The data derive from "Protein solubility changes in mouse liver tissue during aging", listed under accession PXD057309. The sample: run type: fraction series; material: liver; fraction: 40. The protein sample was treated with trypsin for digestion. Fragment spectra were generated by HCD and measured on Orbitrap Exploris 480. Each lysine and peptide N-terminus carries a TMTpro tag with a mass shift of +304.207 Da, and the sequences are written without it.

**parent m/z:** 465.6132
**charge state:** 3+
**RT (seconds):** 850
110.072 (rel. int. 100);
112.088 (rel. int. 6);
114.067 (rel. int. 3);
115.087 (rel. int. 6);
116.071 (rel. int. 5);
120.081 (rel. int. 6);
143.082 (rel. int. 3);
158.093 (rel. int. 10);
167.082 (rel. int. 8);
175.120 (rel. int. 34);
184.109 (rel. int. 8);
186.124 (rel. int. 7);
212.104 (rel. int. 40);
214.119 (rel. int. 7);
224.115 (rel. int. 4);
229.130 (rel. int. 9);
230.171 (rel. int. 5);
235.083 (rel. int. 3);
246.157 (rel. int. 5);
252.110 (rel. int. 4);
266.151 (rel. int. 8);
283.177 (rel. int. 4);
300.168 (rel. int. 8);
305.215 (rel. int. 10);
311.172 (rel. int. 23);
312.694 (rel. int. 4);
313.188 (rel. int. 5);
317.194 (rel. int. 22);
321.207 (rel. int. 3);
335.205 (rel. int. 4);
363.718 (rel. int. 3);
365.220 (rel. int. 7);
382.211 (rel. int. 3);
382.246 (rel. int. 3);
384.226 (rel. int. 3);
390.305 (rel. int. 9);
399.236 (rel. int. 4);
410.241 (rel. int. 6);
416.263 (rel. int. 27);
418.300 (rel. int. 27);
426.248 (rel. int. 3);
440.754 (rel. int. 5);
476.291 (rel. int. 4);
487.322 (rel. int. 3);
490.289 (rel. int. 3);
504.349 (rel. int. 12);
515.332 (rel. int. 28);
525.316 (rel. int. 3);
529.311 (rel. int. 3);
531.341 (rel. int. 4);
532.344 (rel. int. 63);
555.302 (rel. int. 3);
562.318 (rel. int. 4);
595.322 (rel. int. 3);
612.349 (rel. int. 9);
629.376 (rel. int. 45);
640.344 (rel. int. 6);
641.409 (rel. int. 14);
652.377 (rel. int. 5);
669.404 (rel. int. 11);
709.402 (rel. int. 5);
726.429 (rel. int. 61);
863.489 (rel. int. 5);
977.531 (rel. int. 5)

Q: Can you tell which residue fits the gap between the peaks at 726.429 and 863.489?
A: The gap is 137.060, which matches histidine (H), residue mass 137.059.

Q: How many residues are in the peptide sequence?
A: Residue count: 10.

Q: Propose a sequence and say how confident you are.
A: LNHPNVVAAR
Confidence: 0.99

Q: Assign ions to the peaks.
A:
  110.072 imm(H)
  532.344 b2
  726.429 y7
  629.376 y6
  212.104 internal PN
  175.120 y1
  515.332 y5
  418.300 b1
  416.263 y4
  311.172 internal PNV
  317.194 y3
  641.409 a3
  504.349 a2
  669.404 b3
  158.093 y1-NH3
  305.215 tag ion
  229.130 y2-NH3
  390.305 a1
  612.349 y6-NH3
  300.168 y3-NH3
  184.109 internal PN-CO
  214.119 internal NV
  186.124 internal NV-CO
  410.241 internal PNVV
  115.087 internal AA-CO
  112.088 imm(R-NH3)
  440.754 b5²⁺
  977.531 y9
  246.157 y2
  709.402 y7-NH3
  863.489 y8
  652.377 b3-NH3
  313.188 internal NVV
  335.205 b3²⁺
  399.236 y4-NH3
  252.110 internal NH
  224.115 internal NH-CO
  490.289 b6²⁺
  363.718 y7²⁺
  384.226 internal NVVA
  143.082 internal AA

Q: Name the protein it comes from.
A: Inhibitor of nuclear factor kappa-B kinase subunit beta (Ikbkb, O88351), residues 68 to 77.